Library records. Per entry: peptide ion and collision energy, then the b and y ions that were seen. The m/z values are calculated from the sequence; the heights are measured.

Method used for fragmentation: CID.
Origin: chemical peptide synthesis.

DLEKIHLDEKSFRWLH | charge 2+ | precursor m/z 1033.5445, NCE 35
358.161	2	b3
455.240	3	y3
486.256	3	b4
599.340	14	b5
611.341	4	y4
734.378	5	y11^2+
736.399	11	b6
758.410	5	y5
790.920	2	y12^2+
806.428	3	b13^2+
845.442	18	y6
849.483	15	b7
854.968	19	y13^2+
899.468	5	b14^2+
919.489	7	y14^2+
956.010	100	b15^2+
964.510	56	b8
973.537	13	y7
976.031	49	y15^2+
1093.552	10	b9
1102.579	40	y8
1217.606	19	y9
1221.647	8	b10
1308.679	1	b11
1330.690	20	y10
1455.748	3	b12
1467.749	30	y11
1580.833	7	y12
1611.849	4	b13
1797.928	1	b14
1911.012	2	b15

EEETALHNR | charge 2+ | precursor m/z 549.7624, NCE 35
175.119	27	y1
259.092	17	b2
270.156	2	y4^2+
289.162	49	y2
356.198	14	y6^2+
388.135	8	b3
420.720	58	y7^2+
426.221	100	y3
462.707	7	b8^2+
485.241	57	y8^2+
489.183	23	b4
539.305	75	y4
560.220	7	b5
610.342	53	y5
673.304	15	b6
711.390	36	y6
810.363	18	b7
840.432	46	y7
924.406	25	b8
969.475	12	y8

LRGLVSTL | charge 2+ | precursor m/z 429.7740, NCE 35
132.102	18	y1
233.150	31	y2
270.192	7	b2
313.703	2	b6^2+
320.182	42	y3
327.214	1	b3
364.227	32	b7^2+
373.232	4	y7^2+
419.250	7	y4
440.298	17	b4
539.366	98	b5
589.356	5	y6
626.398	45	b6
727.446	100	b7
745.457	4	y7

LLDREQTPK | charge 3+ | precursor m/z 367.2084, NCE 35
227.175	9	b2
379.711	4	y6^2+
428.730	7	b7^2+
437.225	100	y7^2+
493.767	61	y8^2+

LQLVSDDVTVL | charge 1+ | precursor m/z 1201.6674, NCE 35
454.302	2	b4
656.361	3	b6
748.372	2	y7
771.388	8	b7
847.441	1	y8
870.457	27	b8
960.525	2	y9
971.504	35	b9
1070.573	100	b10

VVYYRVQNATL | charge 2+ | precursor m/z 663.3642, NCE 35
199.144	2	b2
233.150	9	y2
304.187	3	y3
362.207	3	b3
401.233	2	y7^2+
418.230	9	y4
454.753	4	b7^2+
482.764	2	y8^2+
511.775	3	b8^2+
525.271	4	b4
546.288	10	y5
547.293	25	b9^2+
564.296	30	y9^2+
597.817	100	b10^2+
613.830	15	y10^2+
645.357	46	y6
681.372	9	b5
780.440	14	b6
801.458	7	y7
908.499	32	b7
964.521	10	y8
1022.542	13	b8
1093.579	30	b9
1127.584	18	y9
1194.627	3	b10

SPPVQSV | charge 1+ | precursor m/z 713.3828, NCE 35
282.145	1	b3
333.177	7	y3
381.213	12	b4
509.272	25	b5
529.298	100	y5
596.304	19	b6
626.351	2	y6

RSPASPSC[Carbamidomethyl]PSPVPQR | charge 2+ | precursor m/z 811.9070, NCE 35
244.140	5	b2
341.193	10	b3
342.177	3	b7^2+
400.230	21	y3
412.230	7	b4
422.193	1	b8^2+
470.719	4	b9^2+
499.262	12	b5
514.235	3	b10^2+
562.761	5	b11^2+
596.315	15	b6
606.296	3	y11^2+
612.296	2	b12^2+
660.822	2	b13^2+
683.347	10	b7
690.340	5	y13^2+
724.851	5	b14^2+
733.856	4	y14^2+
780.436	50	y7
843.378	15	b8
940.467	11	y8
1027.499	25	y9
1124.515	44	b11
1211.584	11	y11
1223.584	100	b12
1282.621	5	y12
1320.636	1	b13
1379.674	68	y13
1448.695	33	b14
1466.706	37	y14

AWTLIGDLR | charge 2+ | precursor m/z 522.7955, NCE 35
230.629	7	y4^2+
258.124	29	b2
288.203	14	y2
359.171	14	b3
394.237	4	y7^2+
403.230	14	y3
460.251	100	y4
472.255	29	b4
487.277	14	y8^2+
573.336	46	y5
585.340	54	b5
642.361	11	b6
686.420	50	y6
757.388	7	b7
787.467	68	y7
870.472	7	b8

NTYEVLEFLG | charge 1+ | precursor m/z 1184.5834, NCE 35
607.272	3	b5
720.356	4	b6
849.399	13	b7
996.467	45	b8
1109.551	100	b9

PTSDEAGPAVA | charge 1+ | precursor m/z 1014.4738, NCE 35
357.213	1	y4
401.167	8	b4
414.235	2	y5
485.272	3	y6
530.209	5	b5
601.246	13	b6
614.314	2	y7
658.268	8	b7
729.341	2	y8
755.321	2	b8
816.373	3	y9
826.358	22	b9
925.426	100	b10

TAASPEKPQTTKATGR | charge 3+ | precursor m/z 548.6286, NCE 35
173.092	6	b2
244.129	4	b3
331.161	4	b4
333.188	1	y3
404.225	6	y4
455.735	1	b9^2+
480.267	7	y9^2+
506.259	2	b10^2+
532.320	4	y5
608.836	2	y11^2+
633.368	2	y6
656.349	2	b13^2+
657.362	100	y12^2+
700.878	37	y13^2+
734.416	1	y7
735.383	2	b15^2+
736.397	75	y14^2+
771.915	4	y15^2+
910.463	1	b9
959.527	5	y9

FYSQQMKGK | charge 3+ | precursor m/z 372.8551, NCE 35
311.139	13	b2
360.197	1	y6^2+
403.713	100	y7^2+
463.270	1	y4
485.245	44	y8^2+
591.328	2	y5